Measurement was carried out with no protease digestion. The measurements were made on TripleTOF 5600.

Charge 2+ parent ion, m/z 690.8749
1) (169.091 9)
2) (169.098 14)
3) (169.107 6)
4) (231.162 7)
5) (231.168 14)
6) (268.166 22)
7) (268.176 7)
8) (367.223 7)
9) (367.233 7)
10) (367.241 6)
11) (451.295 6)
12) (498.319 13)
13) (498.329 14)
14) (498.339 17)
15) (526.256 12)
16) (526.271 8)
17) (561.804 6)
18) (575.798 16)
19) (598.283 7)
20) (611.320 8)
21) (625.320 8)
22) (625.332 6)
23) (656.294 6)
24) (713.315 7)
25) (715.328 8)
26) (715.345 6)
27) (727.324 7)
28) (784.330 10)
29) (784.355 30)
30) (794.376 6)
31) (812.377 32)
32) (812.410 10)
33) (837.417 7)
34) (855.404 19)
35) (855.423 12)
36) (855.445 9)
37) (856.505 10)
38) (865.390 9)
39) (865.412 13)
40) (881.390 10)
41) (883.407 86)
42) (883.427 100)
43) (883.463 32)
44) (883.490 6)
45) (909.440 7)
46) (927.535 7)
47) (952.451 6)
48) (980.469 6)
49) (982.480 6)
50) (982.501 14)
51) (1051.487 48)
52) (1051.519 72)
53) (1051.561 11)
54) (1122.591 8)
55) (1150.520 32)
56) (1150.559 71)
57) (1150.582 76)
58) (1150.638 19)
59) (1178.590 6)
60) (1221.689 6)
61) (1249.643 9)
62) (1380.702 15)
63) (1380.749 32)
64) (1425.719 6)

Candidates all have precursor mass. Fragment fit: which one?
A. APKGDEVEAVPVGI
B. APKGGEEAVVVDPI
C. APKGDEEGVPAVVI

C: APKGDEEGVPAVVI. How many b and y ions does each candidate match? 4 for A, 3 for B and 14 for C.

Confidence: confident
Fragment ions: 231.168 (y2+), 498.329 (y5+), 169.098 (b2+), 598.283 (b6+), 727.324 (b7+), 784.355 (b8+), 883.407 (b9+), 980.469 (b10+), 1051.519 (b11+), 526.256 (b11++), 1150.582 (b12+), 575.798 (b12++), 1249.643 (b13+), 625.320 (b13++), 865.412 (b9-H2O+), 855.423 (a9+), 268.166 (int VPA), 367.233 (int VPAV)